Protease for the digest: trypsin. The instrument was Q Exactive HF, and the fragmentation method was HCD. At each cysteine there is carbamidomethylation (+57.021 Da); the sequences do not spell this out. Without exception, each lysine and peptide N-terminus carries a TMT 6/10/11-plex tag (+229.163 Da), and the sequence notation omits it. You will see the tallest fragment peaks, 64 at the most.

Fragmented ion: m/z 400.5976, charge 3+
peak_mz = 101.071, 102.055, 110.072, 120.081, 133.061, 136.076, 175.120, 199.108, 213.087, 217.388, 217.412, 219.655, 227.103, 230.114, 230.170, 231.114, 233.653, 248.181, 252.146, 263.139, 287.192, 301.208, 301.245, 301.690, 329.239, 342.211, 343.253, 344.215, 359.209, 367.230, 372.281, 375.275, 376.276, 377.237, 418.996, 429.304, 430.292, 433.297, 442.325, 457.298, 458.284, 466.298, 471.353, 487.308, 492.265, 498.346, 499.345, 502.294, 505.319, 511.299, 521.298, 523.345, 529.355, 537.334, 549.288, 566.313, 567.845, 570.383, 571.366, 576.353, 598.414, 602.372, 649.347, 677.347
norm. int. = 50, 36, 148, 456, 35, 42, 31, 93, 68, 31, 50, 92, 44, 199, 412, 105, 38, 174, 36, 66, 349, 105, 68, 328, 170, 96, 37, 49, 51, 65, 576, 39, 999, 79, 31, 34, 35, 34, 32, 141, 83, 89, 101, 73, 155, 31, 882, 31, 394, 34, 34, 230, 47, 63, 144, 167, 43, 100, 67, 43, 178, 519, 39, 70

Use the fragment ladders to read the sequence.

The precursor, m/z 400.5976 with charge state 3+, has neutral mass 1198.771 Da.

Take water plus a proton (19.018) as the start and read the y series from the C-terminus:
y1 376.276: +357.258 = K(+229.16)
y2 505.319: +129.043 = E
y3 602.372: +97.053 = P
Last y ion to MH+: 597.41 = a stretch that the mass alone does not identify

b ions in order from the N-terminus, measured from a proton (1.007):
b1 287.192: +286.185 = G with the terminal +229.16
b3 499.345: +212.153 = a gap that fits L/I + V (order open)
b4 598.414: +99.069 = V
Gap between the last b ion and the whole peptide (MH+, less water): 583.35 = a stretch that the mass alone does not identify

Result: G[212.153 Da]VPEK, incomplete where a mass is shown.

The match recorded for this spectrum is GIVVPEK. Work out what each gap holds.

212.153: IV, 212.152 by calculation
Calculated mass 1198.769 Da; observed 1198.771 Da.

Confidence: 90%
Marked peaks: y1 (376.276), y2 (505.319), y3 (602.372), y3++ (301.690), y6++ (457.298), b1 (287.192), b3 (499.345), b4 (598.414), y2-H2O (487.308), a2 (372.281), a3 (471.353), PE-CO internal (199.108), PE internal (227.103), E immonium (102.055), intact tag (230.170)